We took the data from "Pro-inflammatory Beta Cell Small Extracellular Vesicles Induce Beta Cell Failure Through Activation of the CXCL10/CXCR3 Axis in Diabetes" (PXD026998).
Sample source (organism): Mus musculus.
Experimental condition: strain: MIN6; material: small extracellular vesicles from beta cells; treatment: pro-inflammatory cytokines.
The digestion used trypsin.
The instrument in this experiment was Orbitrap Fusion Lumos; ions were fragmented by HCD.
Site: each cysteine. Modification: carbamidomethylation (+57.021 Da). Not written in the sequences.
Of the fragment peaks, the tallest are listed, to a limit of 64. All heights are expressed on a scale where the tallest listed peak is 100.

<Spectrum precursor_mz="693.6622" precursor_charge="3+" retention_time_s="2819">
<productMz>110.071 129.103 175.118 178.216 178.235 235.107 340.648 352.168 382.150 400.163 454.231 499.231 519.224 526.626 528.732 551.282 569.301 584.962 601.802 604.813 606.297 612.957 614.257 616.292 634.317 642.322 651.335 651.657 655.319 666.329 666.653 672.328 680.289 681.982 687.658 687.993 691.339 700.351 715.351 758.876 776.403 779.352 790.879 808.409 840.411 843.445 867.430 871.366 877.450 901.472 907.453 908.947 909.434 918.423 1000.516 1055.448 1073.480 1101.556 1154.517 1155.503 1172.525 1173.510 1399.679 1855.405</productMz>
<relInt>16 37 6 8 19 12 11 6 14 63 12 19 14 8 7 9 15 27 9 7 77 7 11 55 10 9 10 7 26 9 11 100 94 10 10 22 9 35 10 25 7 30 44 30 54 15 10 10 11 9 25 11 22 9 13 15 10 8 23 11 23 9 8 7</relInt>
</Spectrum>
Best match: DFHVDEQTTVKVPM(ox)M(ox)NR
Posterior probability: 99%
Mass error: +4.2 ppm
Explained intensity: 71%
Cleavages seen: 10 of 16
Protein match: Alpha-1-antiproteinase (SERPINA1, P34955)
Protein's organism: Bos taurus
Observed mass: 2077.965 Da
Order taken from the database: E6-Q7, T8-V10, P13-N16
Marked peaks:
precursor-CH4SO(3+)	672.33
y_5	680.29
y_15(3+)	606.30
b_3	400.16
y_5-CH4SO	616.29
y_14(2+)	840.41
y_13(2+)	790.88
b_12(2+)	700.35
y_6	779.35
y_14-CH4SO(2+)	808.41
y_16(3+)	655.32
y_13-CH4SO(2+)	758.88
y_7	907.45
b_10	1172.53
b_10-H2O	1154.52
precursor-NH3(3+)	687.99
b_4	499.23
imm H	110.07
b_9-H2O	1055.45
b_3-H2O	382.15
a_2	235.11
y_7(2+)	454.23
y_15(2+)	908.95
b_10-NH3	1155.50
b_5	614.26
y_5(2+)	340.65
b_7	871.37
precursor-H2O(3+)	687.66
b_12-H2O(2+)	691.34
b_12	1399.68
y_10(2+)	604.81
y_1	175.12